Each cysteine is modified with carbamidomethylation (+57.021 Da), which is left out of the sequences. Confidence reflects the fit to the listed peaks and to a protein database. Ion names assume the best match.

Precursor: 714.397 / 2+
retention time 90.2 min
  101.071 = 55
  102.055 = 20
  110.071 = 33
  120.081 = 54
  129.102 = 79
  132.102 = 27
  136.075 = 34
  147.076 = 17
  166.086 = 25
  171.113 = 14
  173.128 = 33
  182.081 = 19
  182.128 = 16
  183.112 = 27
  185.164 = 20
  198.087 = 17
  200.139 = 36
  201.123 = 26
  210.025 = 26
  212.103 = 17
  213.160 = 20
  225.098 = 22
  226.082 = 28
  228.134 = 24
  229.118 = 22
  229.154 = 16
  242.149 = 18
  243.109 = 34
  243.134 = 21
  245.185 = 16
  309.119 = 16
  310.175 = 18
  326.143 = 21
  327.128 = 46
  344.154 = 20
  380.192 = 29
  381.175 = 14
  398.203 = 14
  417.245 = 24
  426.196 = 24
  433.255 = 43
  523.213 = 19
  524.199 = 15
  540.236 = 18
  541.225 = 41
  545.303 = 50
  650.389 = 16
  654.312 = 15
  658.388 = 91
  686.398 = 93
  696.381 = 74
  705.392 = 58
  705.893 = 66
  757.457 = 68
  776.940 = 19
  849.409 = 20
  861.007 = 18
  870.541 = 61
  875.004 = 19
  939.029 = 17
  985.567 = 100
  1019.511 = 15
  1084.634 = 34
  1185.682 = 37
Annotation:
ion	m/z
y_1 +L	132.10
y_3 +RE	417.25
y_4 +Q	545.30
y_5 +I	658.39
y_6 +V	757.46
y_7 +L	870.54
y_8 +D	985.57
y_9 +V	1084.63
y_10 +T	1185.68
b_2 +QN	243.11
b_3 +T	344.15
y_2-H2O	243.13
b_2-H2O	225.10
b_2-NH3	226.08
b_3-H2O	326.14
b_3-NH3	327.13
b_4-NH3	426.20
b_5-H2O	540.24
b_5-NH3	541.23
b_6-NH3	654.31
a_1	101.07
parent-H2O++	705.39
int. TV-CO	173.13
int. TV-H2O	183.11
int. LV-CO	185.16
int. TV	201.12
int. LV	213.16
int. DL	229.12
int. IQ	242.15
immonium E	102.06
parent-H2O++ isotope	705.89
Plausible peptides:
1) QNTVDLVIQREL (99%)
Modifications: none | Formula: C61H106N18O21 | Backbone bonds with an ion: 9 of 11 | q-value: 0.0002 | Taxon: Homo sapiens | Order taken from the database: Q1-N2, R10-E11

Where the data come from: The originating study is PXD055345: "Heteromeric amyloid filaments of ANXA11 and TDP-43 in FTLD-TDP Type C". The sample under study is from Homo sapiens. Sample conditions: material: prefrontal cortex, sarkosyl-insoluble filament extract; clinical group: FTLD-TDP type C; extract: sarkosyl-insoluble, chymotrypsin digest; fraction: 2. The proteins had been digested by chymotrypsin. Data were collected with HCD fragmentation on Q Exactive Plus.